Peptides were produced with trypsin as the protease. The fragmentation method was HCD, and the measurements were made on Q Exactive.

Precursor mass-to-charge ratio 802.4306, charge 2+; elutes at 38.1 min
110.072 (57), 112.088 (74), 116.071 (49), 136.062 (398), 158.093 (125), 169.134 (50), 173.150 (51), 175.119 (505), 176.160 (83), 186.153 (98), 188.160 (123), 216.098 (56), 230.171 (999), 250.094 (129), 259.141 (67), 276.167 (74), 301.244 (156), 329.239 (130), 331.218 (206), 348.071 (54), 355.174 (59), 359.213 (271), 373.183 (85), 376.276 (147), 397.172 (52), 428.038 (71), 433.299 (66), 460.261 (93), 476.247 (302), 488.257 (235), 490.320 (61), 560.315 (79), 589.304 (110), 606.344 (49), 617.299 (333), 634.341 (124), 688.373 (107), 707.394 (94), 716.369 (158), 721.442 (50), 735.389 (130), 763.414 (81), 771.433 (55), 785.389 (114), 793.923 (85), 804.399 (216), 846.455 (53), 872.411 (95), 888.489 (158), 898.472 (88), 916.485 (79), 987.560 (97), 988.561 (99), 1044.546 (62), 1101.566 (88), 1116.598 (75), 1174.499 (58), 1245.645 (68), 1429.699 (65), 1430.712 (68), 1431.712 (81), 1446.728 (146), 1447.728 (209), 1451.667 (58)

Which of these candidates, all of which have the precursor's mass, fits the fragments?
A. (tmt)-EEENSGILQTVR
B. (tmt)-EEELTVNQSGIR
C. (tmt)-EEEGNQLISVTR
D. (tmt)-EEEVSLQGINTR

The answer is (tmt)-EEEVSLQGINTR, option D. Matches (b and y ions) = 8 for A, 9 for B, 8 for C and 15 for D.

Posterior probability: 99%
Assigned peaks: 230.171 whole tag | 175.119 y1 | 617.299 b3 | 359.213 b1 | 488.257 b2 | 331.218 a1 | 716.369 b4 | 888.489 y8 | 158.093 y1-NH3 | 785.389 b5-H2O | 589.304 a3 | 688.373 y6 | 988.561 y9 iso1 | 987.560 y9 | 460.261 a2 | 898.472 b6-H2O | 1101.566 b8 | 793.923 p-NH3^2 | 373.183 y3-NH3 | 560.315 y5 | 916.485 b6 | 1116.598 y10 | 276.167 y2 | 112.088 imm(R-NH3) | 1245.645 y11 | 259.141 y2-NH3 | 1044.546 b7 | 216.098 NT internal